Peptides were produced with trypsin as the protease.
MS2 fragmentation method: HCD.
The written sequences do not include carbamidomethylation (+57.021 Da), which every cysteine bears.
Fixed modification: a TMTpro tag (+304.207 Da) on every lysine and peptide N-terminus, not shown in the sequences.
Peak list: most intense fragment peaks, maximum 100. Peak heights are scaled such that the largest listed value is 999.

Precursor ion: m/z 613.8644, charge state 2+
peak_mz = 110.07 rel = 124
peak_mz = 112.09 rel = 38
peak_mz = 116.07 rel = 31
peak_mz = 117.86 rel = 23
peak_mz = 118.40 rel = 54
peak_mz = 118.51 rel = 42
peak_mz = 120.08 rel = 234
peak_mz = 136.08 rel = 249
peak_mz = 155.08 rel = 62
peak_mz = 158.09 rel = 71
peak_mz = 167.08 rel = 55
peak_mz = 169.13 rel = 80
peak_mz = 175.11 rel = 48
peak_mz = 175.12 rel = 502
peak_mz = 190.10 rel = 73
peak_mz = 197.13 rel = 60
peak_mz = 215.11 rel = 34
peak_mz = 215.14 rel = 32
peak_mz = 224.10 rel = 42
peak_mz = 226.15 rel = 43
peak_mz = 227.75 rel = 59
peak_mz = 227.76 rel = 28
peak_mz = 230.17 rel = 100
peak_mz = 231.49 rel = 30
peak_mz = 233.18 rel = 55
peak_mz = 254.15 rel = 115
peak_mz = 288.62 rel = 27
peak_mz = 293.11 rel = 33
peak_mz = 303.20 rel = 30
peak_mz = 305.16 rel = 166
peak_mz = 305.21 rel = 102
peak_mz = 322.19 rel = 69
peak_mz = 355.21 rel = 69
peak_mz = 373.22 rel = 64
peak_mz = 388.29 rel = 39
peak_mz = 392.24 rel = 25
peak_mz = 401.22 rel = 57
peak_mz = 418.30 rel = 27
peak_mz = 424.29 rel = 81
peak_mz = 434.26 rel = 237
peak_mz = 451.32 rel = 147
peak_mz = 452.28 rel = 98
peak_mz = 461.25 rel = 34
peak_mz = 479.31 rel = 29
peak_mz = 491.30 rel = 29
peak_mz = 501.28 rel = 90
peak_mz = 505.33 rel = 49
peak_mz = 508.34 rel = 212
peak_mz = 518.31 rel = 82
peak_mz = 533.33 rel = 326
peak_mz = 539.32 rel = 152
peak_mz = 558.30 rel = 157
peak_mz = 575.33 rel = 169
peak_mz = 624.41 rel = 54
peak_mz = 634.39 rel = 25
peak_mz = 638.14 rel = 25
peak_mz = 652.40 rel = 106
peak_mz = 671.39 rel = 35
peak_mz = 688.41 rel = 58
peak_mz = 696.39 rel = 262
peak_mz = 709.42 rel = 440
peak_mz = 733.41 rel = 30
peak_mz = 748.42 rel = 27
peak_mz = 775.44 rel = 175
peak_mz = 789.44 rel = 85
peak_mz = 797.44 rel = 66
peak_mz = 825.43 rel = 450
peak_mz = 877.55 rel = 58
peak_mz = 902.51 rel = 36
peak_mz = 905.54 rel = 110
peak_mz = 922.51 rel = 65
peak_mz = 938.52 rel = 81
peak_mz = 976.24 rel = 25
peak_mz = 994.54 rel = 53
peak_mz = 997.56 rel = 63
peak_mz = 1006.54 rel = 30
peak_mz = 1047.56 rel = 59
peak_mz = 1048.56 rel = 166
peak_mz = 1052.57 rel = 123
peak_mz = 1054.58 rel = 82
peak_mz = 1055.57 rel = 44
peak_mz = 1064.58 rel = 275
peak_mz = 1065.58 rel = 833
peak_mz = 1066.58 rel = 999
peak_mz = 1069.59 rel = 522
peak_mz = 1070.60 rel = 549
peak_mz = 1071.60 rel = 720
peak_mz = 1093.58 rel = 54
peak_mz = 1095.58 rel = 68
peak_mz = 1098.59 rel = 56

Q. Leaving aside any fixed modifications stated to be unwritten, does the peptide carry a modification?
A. No reportable modification.

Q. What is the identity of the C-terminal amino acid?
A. Arginine (R).

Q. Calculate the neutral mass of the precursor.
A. 1225.714 Da, the result of (m/z minus 1.00728) times 2.

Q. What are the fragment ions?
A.
ion	m/z
Imm-R-17	112.09
Imm-F	120.08
y1-17	158.09
y1	175.12
int(GPV)	254.15
y2-17	305.16
tag ion	305.21
y2	322.19
int(GPVF)	401.22
a1	424.29
b1	452.28
y4-17	501.28
y4	518.31
b2	539.32
y5-17	558.30
y5	575.33
a3	624.41
b3-18	634.39
b3	652.40
y6-17	671.39
y6	688.41
b4	709.42
y7	775.44
a6	877.55
b6	905.54

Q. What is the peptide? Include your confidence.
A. FSIGPVFR [very high, 99%]

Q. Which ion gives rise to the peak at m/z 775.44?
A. The signal at m/z 775.44 corresponds to y7, namely the last 7 residues (SIGPVFR), charge 1+.

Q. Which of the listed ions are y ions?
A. y1, y2, y4, y5, y6 and y7.

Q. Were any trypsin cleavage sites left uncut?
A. No missed sites.